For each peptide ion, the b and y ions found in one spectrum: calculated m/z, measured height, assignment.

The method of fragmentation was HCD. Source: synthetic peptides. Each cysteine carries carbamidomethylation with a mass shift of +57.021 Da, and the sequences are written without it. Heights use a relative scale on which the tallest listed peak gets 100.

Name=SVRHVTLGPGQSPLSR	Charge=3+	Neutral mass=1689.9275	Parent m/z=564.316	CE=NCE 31
Product m/z | Abundance | Ion
421.230 | 100 | y8 2+
850.489 | 83 | b8
898.474 | 72 | y9
841.453 | 67 | y8
559.320 | 65 | y5
744.400 | 59 | y7
472.288 | 57 | y4
425.748 | 52 | b8 2+
340.696 | 48 | b6 2+
449.741 | 44 | y9 2+
793.468 | 43 | b7
687.378 | 30 | y6
480.268 | 29 | b4
680.384 | 29 | b6
579.336 | 26 | b5
397.238 | 18 | b7 2+
566.815 | 17 | b11 2+
1011.558 | 15 | y10
502.785 | 12 | b10 2+
290.172 | 12 | b5 2+
236.648 | 10 | y4 2+
343.209 | 9 | b3
375.235 | 9 | y3
175.119 | 8 | y1
752.921 | 5 | y14 2+
610.331 | 4 | b12 2+
474.275 | 4 | b9 2+
506.283 | 4 | y10 2+
1112.606 | 4 | y11
1004.564 | 3 | b10
172.108 | 3 | b3 2+
240.638 | 3 | b4 2+
280.164 | 2 | y5 2+

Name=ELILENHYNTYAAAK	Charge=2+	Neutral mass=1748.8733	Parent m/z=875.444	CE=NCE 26
Product m/z | Abundance | Ion
697.839 | 100 | y12 2+
243.134 | 74 | b2
754.381 | 70 | y13 2+
356.218 | 64 | b3
1281.586 | 62 | y11
1152.543 | 59 | y10
218.150 | 48 | y2
901.441 | 42 | y8
1038.500 | 40 | y9
289.187 | 38 | y3
1394.670 | 37 | y12
147.113 | 32 | y1
360.224 | 28 | y4
1532.738 | 23 | b13
849.446 | 23 | b7
1461.701 | 23 | b12
738.378 | 22 | y7
731.354 | 18 | b12 2+
641.297 | 17 | y11 2+
1603.775 | 17 | b14
810.923 | 17 | y14 2+
576.775 | 16 | y10 2+
523.287 | 15 | y5
598.345 | 14 | b5
1227.600 | 14 | b10
624.335 | 13 | y6
1012.510 | 12 | b8
1390.664 | 12 | b11
469.302 | 12 | b4
1126.553 | 11 | b9
614.304 | 11 | b10 2+
766.873 | 11 | b13 2+
695.836 | 10 | b11 2+
712.388 | 8 | b6
1507.754 | 5 | y13
802.391 | 5 | b14 2+
519.754 | 4 | y9 2+

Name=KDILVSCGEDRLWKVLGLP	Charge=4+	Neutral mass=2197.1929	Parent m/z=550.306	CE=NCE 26
Product m/z | Abundance | Ion
116.071 | 100 | y1
569.366 | 41 | b5
470.297 | 41 | b4
691.893 | 37 | y12 2+
815.424 | 29 | y14 2+
786.896 | 29 | b13 2+
695.050 | 28 | b18 3+
771.909 | 26 | y13 2+
816.428 | 15 | b7
850.943 | 12 | b14 2+
244.129 | 10 | b2
656.398 | 10 | b6
514.941 | 9 | y13 3+
543.952 | 9 | y14 3+
985.530 | 7 | b17 2+
657.356 | 7 | b17 3+
357.213 | 7 | b3
638.349 | 6 | b16 3+
693.856 | 5 | b12 2+
328.703 | 5 | b6 2+
229.155 | 4 | y2

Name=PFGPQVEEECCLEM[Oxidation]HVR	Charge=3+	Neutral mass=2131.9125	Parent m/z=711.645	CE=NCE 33
Product m/z | Abundance | Ion
175.119 | 100 | y1
687.324 | 91 | y5
626.330 | 83 | b6
245.128 | 75 | b2
800.408 | 67 | y6
411.246 | 62 | y3
527.261 | 51 | b5
944.903 | 47 | y15 2+
302.150 | 47 | b3
274.187 | 46 | y2
884.415 | 46 | b8
558.282 | 44 | y4
1120.470 | 44 | y8
960.439 | 37 | y7
916.392 | 33 | y14 2+
754.302 | 27 | y11 2+
803.837 | 21 | y12 2+
1249.512 | 18 | y9
480.723 | 18 | y7 2+
755.372 | 15 | b7
560.738 | 15 | y8 2+
1507.597 | 15 | y11
625.260 | 14 | y9 2+

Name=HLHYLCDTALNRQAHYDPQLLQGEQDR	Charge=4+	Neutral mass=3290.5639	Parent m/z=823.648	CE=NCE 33
Product m/z | Abundance | Ion
251.150 | 100 | b2
845.411 | 66 | y7
604.269 | 63 | y5
1183.607 | 57 | y10
732.327 | 55 | y6
175.119 | 50 | y1
958.495 | 40 | y8
847.415 | 25 | b14 2+
1086.554 | 16 | y9
703.662 | 15 | b17 3+
418.204 | 14 | y3
1054.990 | 14 | b17 2+
915.944 | 12 | b15 2+
388.209 | 10 | b3
1298.634 | 8 | y11
547.247 | 8 | y4
551.273 | 7 | b4
664.357 | 7 | b5
1167.545 | 6 | b19 2+
592.307 | 6 | y10 2+
816.394 | 6 | b20 3+
939.414 | 5 | b7
290.146 | 4 | y2
811.896 | 4 | b13 2+
778.699 | 4 | b19 3+
665.320 | 4 | b16 3+
470.211 | 4 | b7 2+
977.480 | 4 | y16 2+
899.429 | 3 | y15 2+
1126.562 | 3 | y19 2+
610.965 | 3 | b15 3+
731.352 | 3 | y12 2+